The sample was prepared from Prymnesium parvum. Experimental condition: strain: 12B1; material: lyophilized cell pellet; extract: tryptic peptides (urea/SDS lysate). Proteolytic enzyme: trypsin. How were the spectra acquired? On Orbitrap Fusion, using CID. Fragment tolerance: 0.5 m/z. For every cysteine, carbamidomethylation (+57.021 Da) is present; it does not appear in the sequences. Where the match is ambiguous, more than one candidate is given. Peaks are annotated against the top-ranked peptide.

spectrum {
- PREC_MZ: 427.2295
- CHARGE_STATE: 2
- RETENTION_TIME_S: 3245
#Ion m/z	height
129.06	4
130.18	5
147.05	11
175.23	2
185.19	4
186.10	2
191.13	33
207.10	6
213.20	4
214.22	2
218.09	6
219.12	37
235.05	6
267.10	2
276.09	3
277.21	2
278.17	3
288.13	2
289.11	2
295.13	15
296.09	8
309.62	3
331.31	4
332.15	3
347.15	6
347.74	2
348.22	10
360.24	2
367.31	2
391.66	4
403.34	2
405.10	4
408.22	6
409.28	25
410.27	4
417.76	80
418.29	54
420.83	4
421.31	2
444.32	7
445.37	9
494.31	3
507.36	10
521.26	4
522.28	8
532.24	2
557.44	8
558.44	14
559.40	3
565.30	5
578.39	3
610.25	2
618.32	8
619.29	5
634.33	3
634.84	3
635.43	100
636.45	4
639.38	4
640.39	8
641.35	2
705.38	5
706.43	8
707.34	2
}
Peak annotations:
635.43,y7
417.76,precursor-H2O++
219.12,b2
191.13,a2
147.05,y1
507.36,y5
618.32,b7-H2O or y7-NH3
347.15,b4
218.09,y2
565.30,b6
129.06,y1-H2O
276.09,b3
578.39,y6
494.31,b5
360.24,y4
Assignment: AFGAFAAAK
Probability: 99%
Chemical formula: C41H60N10O10
Precursor mass error: -5.8 ppm
Intensity explained: 51%
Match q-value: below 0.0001
Protein match: TATA-binding protein interacting (TIP20) domain-containing protein (AB1Y20_016673, A0AB34IEE8)
Protein positions: 630-638
Protein's organism: Prymnesium parvum
Precursor neutral mass: 852.444 Da
Order not fixed by the main ion series: A1-F2